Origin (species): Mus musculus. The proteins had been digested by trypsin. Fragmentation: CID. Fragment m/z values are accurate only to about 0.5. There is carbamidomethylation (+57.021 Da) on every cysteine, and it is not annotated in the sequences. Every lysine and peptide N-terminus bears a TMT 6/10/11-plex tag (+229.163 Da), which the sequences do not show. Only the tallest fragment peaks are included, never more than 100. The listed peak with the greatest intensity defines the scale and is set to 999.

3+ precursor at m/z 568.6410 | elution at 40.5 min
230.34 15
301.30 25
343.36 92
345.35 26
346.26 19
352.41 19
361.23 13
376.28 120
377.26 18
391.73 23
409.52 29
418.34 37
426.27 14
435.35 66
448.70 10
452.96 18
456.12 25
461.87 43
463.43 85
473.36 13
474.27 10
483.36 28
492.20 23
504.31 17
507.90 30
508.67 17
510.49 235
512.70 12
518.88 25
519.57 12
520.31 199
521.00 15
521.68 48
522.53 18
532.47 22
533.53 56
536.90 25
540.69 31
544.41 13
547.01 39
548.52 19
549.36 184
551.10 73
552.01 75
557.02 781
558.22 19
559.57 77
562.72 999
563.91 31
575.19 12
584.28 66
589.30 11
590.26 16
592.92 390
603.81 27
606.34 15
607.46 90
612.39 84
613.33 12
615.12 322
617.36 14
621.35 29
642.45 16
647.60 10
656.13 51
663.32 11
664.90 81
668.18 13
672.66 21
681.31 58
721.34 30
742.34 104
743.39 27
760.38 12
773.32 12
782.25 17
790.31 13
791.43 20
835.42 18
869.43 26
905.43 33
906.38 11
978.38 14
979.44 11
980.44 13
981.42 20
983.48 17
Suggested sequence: LPGGNNSNNSGSK
Estimated confidence: firm
Close rivals: none found
PTMs: only the fixed ones
Chemical formula: C64[13C]8H120N20[15N]2O25
Mass error: +0.4 ppm
Taxon: Mus musculus
Precursor neutral mass: 1702.901 Da
Peaks accounted for: 343.36 b1, 376.28 y1, 377.26 y1 iso1, 418.34 y6 2+, 435.35 b7 2+, 461.87 y7 2+, 463.43 y2, 483.36 b8-H2O 2+, 518.88 y8 2+, 520.31 y3, 549.36 b9 2+, 562.72 precursor-H2O 3+, 592.92 b10 2+, 607.46 y4, 612.39 b11-H2O 2+, 621.35 b11 2+, 664.90 b12 2+